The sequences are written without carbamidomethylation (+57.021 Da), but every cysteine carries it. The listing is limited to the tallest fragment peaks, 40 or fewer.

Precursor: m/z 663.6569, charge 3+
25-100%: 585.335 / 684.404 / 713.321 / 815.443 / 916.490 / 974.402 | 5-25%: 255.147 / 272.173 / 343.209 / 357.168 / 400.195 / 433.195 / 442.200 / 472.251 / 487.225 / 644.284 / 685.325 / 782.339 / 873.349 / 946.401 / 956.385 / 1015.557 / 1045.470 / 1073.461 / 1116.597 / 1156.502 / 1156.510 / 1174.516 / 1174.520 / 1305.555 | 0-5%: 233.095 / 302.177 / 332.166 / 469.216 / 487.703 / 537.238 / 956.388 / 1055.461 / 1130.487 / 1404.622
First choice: RAGDSPECTVTMVLEAPR (prob. 99%)
Modifications: only the fixed ones; Theoretical neutral mass: 1987.9455 Da; Precursor error: +1.7 ppm; Matched intensity: 87%; Bond coverage: 12 of 17; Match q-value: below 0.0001; Order not shown by the fragments: R1-D4, P6-E7, P17-R18
Assigned peaks: {"272.173": "y2", "343.209": "y3", "472.251": "y4", "585.335": "y5", "684.404": "y6", "815.443": "y7", "916.490": "y8", "1015.557": "y9", "1116.597": "y10", "400.195": "b4", "487.225": "b5", "713.321": "b7", "357.168": "b7++", "873.349": "b8", "974.402": "b9", "487.703": "b9++", "1073.461": "b10", "537.238": "b10++", "1174.516": "b11", "1305.555": "b12", "1404.622": "b13", "255.147": "y2-NH3", "469.216": "b5-H2O", "956.388": "b9-H2O", "1055.461": "b10-H2O", "1156.502": "b11-H2O", "685.325": "a7", "946.401": "a9", "1045.470": "a10", "233.095": "int TM", "332.166": "int VTM"}

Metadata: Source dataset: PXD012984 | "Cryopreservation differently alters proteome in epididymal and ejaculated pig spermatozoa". The analysed material came from Sus scrofa domesticus. Sperm pellets extracted in urea/thiourea/CHAPS buffer, cleaned by 1D SDS-PAGE, in-gel trypsin digestion; nanoLC C18 180 min gradient on TripleTOF 5600, data-dependent acquisition for the spectral library and SWATH for quantification. Experimental condition: material: spermatozoa. enzyme=trypsin. MS used: TripleTOF 5600.